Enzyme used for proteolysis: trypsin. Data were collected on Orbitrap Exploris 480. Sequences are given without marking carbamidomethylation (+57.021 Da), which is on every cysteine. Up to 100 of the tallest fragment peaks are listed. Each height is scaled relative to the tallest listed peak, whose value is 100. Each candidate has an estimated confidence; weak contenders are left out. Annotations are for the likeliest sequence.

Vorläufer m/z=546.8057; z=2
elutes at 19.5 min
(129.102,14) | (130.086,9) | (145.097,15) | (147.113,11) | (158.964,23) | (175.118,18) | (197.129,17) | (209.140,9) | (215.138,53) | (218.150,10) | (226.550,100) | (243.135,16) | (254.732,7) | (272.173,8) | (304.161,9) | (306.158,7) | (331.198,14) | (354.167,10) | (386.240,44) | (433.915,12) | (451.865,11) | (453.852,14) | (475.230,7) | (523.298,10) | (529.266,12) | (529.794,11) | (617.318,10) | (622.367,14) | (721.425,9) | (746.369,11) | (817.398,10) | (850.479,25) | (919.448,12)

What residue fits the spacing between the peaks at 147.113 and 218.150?
Between the peaks lies a gap of 71.037, matching alanine (A), for which the residue mass is 71.037.

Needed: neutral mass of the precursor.
(m/z − 1.00728) × 2 = 1091.597 Da.

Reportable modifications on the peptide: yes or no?
No modification to report.

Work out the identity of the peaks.
147.11 [y1 +K] | 218.15 [y2 +A] | 386.24 [y4 +PA] | 523.30 [y5 +H] | 622.37 [y6 +V] | 850.48 [y8 +EV] | 243.14 [b2 +EI] | 129.10 [y1-H2O] | 130.09 [y1-NH3] | 354.17 [b3-H2O] | 215.14 [a2] | 306.16 [int HPA]

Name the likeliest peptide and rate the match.
- EIEVVHPAAK (99%)

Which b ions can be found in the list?
b2.

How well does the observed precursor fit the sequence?
Referenced to the computed m/z of 546.8060, the error is -0.6 ppm.